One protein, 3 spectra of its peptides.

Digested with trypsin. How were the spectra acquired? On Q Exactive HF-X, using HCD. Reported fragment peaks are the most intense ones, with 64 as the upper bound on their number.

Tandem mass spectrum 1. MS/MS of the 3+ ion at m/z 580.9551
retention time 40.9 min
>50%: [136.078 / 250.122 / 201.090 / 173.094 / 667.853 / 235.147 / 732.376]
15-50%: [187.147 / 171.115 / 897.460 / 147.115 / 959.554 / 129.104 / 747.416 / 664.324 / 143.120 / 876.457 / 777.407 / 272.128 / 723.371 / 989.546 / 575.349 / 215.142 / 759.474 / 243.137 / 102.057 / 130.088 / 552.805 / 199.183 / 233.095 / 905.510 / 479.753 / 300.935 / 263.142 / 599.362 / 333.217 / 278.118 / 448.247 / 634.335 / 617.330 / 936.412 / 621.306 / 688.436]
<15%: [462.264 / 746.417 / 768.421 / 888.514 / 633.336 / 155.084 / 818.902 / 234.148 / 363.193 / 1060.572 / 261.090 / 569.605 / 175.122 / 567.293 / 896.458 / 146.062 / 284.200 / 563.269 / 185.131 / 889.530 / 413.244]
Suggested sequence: NYETEAQKLTDDSVK (confident, 99%)
Annotated peaks: 147.115 y1 +K | 333.217 y3 +SV | 448.247 y4 +D | 563.269 y5 +D | 664.324 y6 +T | 777.407 y7 +L | 905.510 y8 +K | 552.805 y10^2+ +AQ | 617.330 y11^2+ +E | 667.853 y12^2+ +T | 732.376 y13^2+ +E | 278.118 b2 +NY | 129.104 y1-18 | 130.088 y1-17 | 723.371 y13-18^2+ | 261.090 b2-17 | 250.122 a2 | 102.057 imm E | 136.078 imm Y

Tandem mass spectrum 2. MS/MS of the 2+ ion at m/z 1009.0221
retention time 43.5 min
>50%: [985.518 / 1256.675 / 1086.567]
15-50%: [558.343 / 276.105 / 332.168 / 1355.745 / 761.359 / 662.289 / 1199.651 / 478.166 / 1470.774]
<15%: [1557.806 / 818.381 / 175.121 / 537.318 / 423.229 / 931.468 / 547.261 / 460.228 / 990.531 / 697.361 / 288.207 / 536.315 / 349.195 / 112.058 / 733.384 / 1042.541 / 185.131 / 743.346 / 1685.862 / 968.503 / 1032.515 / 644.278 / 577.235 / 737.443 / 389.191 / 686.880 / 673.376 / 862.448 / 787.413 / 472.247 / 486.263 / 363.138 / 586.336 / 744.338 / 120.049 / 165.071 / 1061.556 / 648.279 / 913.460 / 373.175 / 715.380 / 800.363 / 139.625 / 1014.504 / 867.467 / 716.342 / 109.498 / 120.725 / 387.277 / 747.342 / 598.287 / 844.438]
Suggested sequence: ALM[Oxidation]QSDVGITPTNDGNVIR (confident, 99%)
Annotated peaks: 175.121 y1 +R | 288.207 y2 +I | 387.277 y3 +V | 558.343 y5 +GN | 673.376 y6 +D | 787.413 y7 +N | 985.518 y9 +PT | 1086.567 y10 +T | 1199.651 y11 +I | 1256.675 y12 +G | 1355.745 y13 +V | 1470.774 y14 +D | 1557.806 y15 +S | 1685.862 y16 +Q | 185.131 b2 +AL | 332.168 b3 +M[Oxidation] | 460.228 b4 +Q | 547.261 b5 +S | 662.289 b6 +D | 761.359 b7 +V | 818.381 b8 +G | 931.468 b9 +I | 1032.515 b10 +T | 598.287 b6-64 | 644.278 b6-18 | 697.361 b7-64 | 743.346 b7-18 | 744.338 b7-17 | 867.467 b9-64 | 913.460 b9-18 | 1014.504 b10-18 | 276.105 internal M[Oxidation]Q | 363.138 internal M[Oxidation]QS | 389.191 internal LM[Oxidation]Q | 478.166 internal M[Oxidation]QSD

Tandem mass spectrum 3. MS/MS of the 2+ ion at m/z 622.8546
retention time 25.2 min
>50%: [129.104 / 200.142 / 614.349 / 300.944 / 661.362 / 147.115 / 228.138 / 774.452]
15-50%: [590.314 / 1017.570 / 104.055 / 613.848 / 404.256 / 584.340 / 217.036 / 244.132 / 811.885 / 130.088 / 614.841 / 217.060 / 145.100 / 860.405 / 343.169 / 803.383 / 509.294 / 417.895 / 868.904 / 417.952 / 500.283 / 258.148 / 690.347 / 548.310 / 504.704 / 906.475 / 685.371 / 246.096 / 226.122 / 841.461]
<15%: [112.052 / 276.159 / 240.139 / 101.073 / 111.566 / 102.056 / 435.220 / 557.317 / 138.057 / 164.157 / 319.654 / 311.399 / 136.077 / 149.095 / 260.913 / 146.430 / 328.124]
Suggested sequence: NLDKIAADKEK (confident, 99%)
Annotated peaks: 147.115 y1 +K | 276.159 y2 +E | 404.256 y3 +K | 590.314 y5 +AD | 661.362 y6 +A | 774.452 y7 +I | 1017.570 y9 +DK | 509.294 y9^2+ | 228.138 b2 +NL | 343.169 b3 +D | 584.340 b5 +KI | 841.461 b8 +AAD | 129.104 y1-18 | 130.088 y1-17 | 258.148 y2-18 | 500.283 y9-18^2+ | 557.317 y10-17^2+ | 200.142 a2 | 613.848 prec-18^2+ | 614.349 prec-17^2+ | 102.056 imm E

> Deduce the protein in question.
Ribosome-recycling factor (frr, A0AAW9K1A7, Carnobacterium maltaromaticum).

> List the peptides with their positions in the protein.
ALMQSDVGITPTNDGNVIR (81-99), NYETEAQKLTDDSVK (155-169), NLDKIAADKEK (170-180).

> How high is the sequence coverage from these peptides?
The coverage comes to 45 of 185 residues, or 24%.